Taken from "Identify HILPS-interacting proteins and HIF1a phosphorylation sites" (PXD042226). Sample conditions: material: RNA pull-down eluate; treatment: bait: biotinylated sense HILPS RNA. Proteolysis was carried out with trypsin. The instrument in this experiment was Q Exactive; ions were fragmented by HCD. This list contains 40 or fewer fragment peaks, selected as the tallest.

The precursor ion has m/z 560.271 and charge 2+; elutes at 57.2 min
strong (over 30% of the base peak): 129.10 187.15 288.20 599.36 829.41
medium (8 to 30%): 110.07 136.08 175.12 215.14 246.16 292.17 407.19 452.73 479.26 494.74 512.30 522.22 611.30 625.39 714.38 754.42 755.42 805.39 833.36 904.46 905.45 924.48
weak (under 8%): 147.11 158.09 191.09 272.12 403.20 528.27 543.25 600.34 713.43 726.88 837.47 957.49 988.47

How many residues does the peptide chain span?
Number of residues: 9.

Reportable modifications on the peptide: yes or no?
Yes, it is modified: oxidation on M3.

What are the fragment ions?
175.12: y1
512.30: y4
625.39: y5
754.42: y6
988.47: y8
494.74: y8 2+
158.09: y1-NH3
837.47: y7-CH4SO
191.09: a2
528.27: parent-CH4SO 2+
110.07: immonium H

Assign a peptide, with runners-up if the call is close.
MSM[Oxidation]EISIHR
Match confidence: 0.90
Other possibilities: M[Oxidation]SMEISIHR (prob. 0.05)

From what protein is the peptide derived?
Serine/threonine-protein kinase PLK1 (PLK1, P53350), residues 98 to 106.

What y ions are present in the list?
y1, y4, y5, y6 and y8.

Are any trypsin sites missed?
No site was missed.

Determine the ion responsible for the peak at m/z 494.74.
What appears at m/z 494.74 is y8 2+, namely the last 8 residues (SMEISIHR), charge 2+.